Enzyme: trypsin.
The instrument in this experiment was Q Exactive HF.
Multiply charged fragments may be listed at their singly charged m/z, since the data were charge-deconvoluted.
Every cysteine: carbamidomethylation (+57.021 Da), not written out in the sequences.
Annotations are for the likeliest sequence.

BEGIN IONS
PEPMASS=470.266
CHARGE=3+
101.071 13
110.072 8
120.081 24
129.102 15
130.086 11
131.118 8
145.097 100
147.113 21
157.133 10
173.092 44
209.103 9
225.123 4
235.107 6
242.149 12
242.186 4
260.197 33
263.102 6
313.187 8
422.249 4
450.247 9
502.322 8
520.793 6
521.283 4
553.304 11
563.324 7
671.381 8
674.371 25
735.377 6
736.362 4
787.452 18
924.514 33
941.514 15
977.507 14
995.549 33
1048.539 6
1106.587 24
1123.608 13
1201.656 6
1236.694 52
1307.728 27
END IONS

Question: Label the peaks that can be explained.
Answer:
  101.071 Imm-Q
  110.072 Imm-H
  129.102 y1-H2O
  130.086 y1-NH3
  145.097 a2
  147.113 y1
  173.092 b2
  209.103 internal AH
  242.149 internal LQ
  242.186 y2-H2O
  260.197 y2
  313.187 internal ALQ
  450.247 internal LQAH
  502.322 y4
  553.304 y10-H2O++
  674.371 y6
  787.452 y7
  924.514 y8
  995.549 y9
  1106.587 y10-NH3
  1123.608 y10
  1236.694 y11
  1307.728 y12

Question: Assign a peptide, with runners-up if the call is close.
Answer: TALQAHIGDIELK
Probability: 0.99
Other candidates: none

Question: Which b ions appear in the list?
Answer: b2.

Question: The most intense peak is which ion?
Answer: At m/z 145.097: a2, corresponding to the first 2 residues (TA), charge 1+, minus CO.

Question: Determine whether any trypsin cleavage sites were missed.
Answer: Count: 0.

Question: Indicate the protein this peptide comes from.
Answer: Transcription factor TGA3 (TGA3, Q39234), residues 190 to 202; the same sequence is also encoded elsewhere (other genes: 4).